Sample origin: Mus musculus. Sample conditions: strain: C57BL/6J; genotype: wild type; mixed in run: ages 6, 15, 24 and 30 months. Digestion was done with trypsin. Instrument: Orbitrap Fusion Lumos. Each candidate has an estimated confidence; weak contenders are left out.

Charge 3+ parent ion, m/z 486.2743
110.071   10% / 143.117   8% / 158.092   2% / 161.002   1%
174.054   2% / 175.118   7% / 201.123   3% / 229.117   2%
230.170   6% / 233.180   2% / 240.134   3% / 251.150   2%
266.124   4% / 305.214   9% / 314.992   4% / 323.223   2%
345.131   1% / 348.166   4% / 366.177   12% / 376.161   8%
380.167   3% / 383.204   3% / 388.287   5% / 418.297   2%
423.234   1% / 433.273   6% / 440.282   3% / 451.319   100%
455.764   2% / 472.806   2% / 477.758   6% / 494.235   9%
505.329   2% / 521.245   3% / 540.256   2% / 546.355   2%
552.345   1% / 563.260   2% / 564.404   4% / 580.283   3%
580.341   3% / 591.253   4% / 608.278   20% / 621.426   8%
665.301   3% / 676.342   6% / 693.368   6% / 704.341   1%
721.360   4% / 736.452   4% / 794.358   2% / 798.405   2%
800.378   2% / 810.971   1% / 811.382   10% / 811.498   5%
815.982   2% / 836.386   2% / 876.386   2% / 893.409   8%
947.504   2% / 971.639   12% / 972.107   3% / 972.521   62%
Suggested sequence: DLHQNLDGLK(+304.21)
P(correct): 99%
Modified residues: a TMTpro tag on K10
Formula: C57[13C]7H106N16[15N]2O20
Precursor mass error: +0.3 ppm
Explained intensity: 53%
Bonds covered: 8 of 9
Source protein: Laminin subunit alpha-2 (Lama2, Q60675)
Location: 2053-2062
Neutral mass: 1455.801 Da
Order not shown by the fragments: D1-L2
Fragment matches: {"451.319": "y1", "608.278": "b5", "366.177": "b3", "110.071": "imm H", "305.214": "cleaved tag", "494.235": "b4", "621.426": "y3", "893.409": "b8", "693.368": "a6", "721.360": "b6", "591.253": "b5-NH3", "266.124": "int(HQ)", "564.404": "y2", "736.452": "y4", "348.166": "b3-H2O", "201.123": "a2", "380.167": "int(HQN)", "580.283": "a5", "229.117": "b2", "876.386": "b8-NH3", "836.386": "b7", "251.150": "int(LH)", "704.341": "b6-NH3"}